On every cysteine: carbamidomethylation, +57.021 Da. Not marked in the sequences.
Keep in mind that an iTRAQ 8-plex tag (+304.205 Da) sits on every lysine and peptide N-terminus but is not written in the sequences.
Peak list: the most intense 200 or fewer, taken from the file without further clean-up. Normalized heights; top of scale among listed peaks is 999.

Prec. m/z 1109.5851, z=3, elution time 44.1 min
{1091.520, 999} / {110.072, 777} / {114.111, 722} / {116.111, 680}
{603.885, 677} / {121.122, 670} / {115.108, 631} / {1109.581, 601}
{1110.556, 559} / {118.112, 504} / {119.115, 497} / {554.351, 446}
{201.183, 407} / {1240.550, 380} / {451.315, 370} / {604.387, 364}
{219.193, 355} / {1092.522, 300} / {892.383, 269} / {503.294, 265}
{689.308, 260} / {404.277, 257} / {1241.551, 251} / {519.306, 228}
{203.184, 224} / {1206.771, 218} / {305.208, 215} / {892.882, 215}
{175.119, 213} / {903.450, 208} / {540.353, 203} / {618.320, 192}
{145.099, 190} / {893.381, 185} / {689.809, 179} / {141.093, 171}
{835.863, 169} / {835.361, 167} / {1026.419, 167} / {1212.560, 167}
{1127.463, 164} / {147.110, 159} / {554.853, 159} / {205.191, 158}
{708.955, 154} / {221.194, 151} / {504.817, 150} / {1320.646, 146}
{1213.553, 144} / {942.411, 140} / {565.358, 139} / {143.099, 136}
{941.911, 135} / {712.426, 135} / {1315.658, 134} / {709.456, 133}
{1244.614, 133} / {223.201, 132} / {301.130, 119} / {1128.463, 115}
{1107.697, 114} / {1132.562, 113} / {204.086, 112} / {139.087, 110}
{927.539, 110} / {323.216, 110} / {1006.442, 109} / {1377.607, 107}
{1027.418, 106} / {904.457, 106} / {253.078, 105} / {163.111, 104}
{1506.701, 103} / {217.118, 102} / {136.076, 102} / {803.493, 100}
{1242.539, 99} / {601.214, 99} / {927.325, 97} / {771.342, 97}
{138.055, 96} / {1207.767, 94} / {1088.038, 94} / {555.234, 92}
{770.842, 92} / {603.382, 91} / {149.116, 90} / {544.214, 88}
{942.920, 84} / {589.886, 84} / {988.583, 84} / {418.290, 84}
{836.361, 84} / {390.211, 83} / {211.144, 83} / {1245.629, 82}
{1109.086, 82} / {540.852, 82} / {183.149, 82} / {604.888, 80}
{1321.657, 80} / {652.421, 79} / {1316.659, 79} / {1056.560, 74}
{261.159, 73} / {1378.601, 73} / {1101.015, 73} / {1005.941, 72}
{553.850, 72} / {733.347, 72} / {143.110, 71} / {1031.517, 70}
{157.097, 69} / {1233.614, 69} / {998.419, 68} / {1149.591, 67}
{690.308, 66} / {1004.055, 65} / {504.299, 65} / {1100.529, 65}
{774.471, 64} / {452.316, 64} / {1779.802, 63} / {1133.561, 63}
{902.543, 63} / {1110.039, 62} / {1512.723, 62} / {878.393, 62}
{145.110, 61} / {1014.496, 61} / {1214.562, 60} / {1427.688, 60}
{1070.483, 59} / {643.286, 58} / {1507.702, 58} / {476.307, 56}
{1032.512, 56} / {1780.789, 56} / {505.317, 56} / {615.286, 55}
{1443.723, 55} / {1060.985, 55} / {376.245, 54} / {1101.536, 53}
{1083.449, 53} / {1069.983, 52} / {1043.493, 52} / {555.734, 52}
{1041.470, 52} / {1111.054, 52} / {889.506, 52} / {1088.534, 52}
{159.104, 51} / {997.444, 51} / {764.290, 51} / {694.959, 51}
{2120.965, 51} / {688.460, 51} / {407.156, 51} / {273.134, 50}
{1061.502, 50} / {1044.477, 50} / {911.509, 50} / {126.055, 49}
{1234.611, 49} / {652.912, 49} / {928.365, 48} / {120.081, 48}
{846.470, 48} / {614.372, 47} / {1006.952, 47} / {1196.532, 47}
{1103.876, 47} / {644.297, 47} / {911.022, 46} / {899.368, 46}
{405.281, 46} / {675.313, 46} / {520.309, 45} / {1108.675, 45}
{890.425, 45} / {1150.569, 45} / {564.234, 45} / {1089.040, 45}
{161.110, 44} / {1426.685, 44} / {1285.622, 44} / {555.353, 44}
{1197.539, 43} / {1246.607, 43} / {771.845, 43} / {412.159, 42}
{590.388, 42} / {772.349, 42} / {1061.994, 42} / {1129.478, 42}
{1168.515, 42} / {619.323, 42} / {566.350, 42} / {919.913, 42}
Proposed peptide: VDKGVVPLMGSEGESTTQGLDDLSQR - secure
PTMs: only the fixed ones | Molecular formula: C126[13C]14H236N38[15N]2O50S | Monoisotopic mass: 3325.7285 Da | Precursor mass error: +1.5 ppm | Explained intensity: 38% | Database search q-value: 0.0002 | Order taken from the database: G10-E12, G13-E14, G19-L20, S24-Q25
Ion assignments: 114.111 tag reporter, 115.108 tag reporter, 116.111 tag reporter, 118.112 tag reporter, 119.115 tag reporter, 121.122 tag reporter, 175.119 y1, 390.211 y3, 404.277 b1, 405.281 b1 M+1, 476.307 b3++, 503.294 y4, 504.299 y4 M+1, 504.817 b4++, 505.317 b4++ M+1, 519.306 b2, 520.309 b2 M+1, 554.351 b5++, 554.853 b5++ M+1, 555.353 b5++ M+2, 603.885 b6++, 604.387 b6++ M+1, 604.888 b6++ M+2, 618.320 y5, 619.323 y5 M+1, 652.421 b7++, 708.955 b8++, 709.456 b8++ M+1, 733.347 y6, 774.471 b9++, 903.450 y8, 904.457 y8 M+1, 911.022 b12++, 1004.055 b14++, 1014.496 y9-NH3, 1031.517 y9, 1032.512 y9 M+1, 1060.985 y20++, 1107.697 b5, 1109.581 precursor+++, 1132.562 y10, 1133.561 y10 M+1, 1206.771 b6, 1207.767 b6 M+1, 1233.614 y11, 1234.611 y11 M+1, 1320.646 y12, 1321.657 y12 M+1, 1506.701 y14, 1507.702 y14 M+1, 1779.802 y17, 2120.965 y20

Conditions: Source organism: Penaeus vannamei. Conditions of this sample: material: hepatopancreas; treatment: white spot syndrome virus infection; time: 12 h post infection. Protein digestion was performed with trypsin. Recorded on Q Exactive HF.